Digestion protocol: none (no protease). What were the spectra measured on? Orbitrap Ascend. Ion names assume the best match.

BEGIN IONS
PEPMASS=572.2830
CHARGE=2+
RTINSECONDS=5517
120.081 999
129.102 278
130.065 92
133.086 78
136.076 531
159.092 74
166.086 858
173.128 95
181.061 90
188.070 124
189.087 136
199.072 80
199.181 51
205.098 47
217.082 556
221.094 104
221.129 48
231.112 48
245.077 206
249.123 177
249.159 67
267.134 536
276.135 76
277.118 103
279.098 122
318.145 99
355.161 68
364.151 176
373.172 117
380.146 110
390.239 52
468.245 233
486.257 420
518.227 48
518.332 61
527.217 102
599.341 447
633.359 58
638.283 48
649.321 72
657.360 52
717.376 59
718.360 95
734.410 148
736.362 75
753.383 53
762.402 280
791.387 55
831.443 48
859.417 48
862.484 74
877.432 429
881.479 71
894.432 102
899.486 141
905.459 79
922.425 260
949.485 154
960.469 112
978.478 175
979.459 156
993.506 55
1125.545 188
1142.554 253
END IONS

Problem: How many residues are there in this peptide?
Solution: The peptide is 9 residues long.

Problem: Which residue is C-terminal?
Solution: F, phenylalanine.

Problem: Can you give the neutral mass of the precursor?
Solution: By the relation M = (m/z − 1.00728) × 2, M is 1142.551 Da.

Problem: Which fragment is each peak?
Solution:
m/z 166.086: y1
m/z 267.134: y2
m/z 899.486: y7
m/z 245.077: b2
m/z 373.172: b3
m/z 486.257: b4
m/z 599.341: b5
m/z 762.402: b6
m/z 877.432: b7
m/z 978.478: b8
m/z 249.123: y2-H2O
m/z 364.151: y3-H2O
m/z 527.217: y4-H2O
m/z 753.383: y6-H2O
m/z 881.479: y7-H2O
m/z 355.161: b3-H2O
m/z 468.245: b4-H2O
m/z 859.417: b7-H2O
m/z 960.469: b8-H2O
m/z 217.082: a2
m/z 734.410: a6
m/z 279.098: int(YD)
m/z 380.146: int(YDT)
m/z 390.239: int(LLY)
m/z 518.332: int(KLLY)
m/z 120.081: immonium F
m/z 136.076: immonium Y

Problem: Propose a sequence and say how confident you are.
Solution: DEKLLYDTF
Chance of being right: 99%

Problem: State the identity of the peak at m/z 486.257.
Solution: m/z 486.257, ion b4, the first 4 residues (DEKL), charge 1+.

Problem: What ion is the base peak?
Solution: Identity of m/z 120.081: immonium F - the immonium ion of phenylalanine.